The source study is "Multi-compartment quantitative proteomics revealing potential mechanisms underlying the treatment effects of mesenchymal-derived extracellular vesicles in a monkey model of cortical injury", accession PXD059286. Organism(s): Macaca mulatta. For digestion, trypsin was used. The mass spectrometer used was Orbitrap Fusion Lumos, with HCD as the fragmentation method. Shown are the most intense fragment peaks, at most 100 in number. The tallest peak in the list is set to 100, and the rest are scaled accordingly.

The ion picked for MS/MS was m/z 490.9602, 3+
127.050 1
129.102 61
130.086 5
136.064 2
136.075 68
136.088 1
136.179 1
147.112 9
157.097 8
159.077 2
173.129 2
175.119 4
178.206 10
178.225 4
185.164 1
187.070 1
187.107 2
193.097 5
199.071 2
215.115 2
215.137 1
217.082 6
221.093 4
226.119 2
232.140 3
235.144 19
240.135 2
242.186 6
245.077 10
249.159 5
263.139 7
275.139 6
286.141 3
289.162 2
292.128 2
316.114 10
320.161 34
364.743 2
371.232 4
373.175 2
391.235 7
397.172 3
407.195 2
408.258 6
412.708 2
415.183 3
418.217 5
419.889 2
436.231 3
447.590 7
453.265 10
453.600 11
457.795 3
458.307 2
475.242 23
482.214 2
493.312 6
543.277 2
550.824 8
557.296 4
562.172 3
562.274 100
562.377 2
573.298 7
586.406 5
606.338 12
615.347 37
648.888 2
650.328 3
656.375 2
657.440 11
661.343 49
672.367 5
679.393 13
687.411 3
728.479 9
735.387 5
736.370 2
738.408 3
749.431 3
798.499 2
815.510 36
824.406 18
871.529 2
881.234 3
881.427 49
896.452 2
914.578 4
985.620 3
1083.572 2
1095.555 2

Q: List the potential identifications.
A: LKEDAVSAALRGLK
Probability correct: 0.99

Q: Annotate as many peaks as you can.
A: y1 (147.112) | y5 (586.406) | y6 (657.440) | y7 (728.479) | y7²⁺ (364.743) | y8 (815.510) | y8²⁺ (408.258) | y9 (914.578) | y9²⁺ (457.795) | y10 (985.620) | y10²⁺ (493.312) | y11²⁺ (550.824) | y12²⁺ (615.347) | y13²⁺ (679.393) | y13³⁺ (453.265) | b2 (242.186) | b3 (371.232) | b5 (557.296) | b12²⁺ (606.338) | y1-H2O (129.102) | y1-NH3 (130.086) | internal DAV (286.141) | internal EDA (316.114) | internal EDAV (415.183) | y13³⁺ M+1 (453.600)
Likely co-fragmented peptide: VGYVSGWGR [z=2] - b2 (157.097) | y1 (175.119) | y2 (232.140) | b3 (320.161) | y3 (418.217) | y4 (475.242) | y5 (562.274) | y6 (661.343) | y7 (824.406) | y8 (881.427)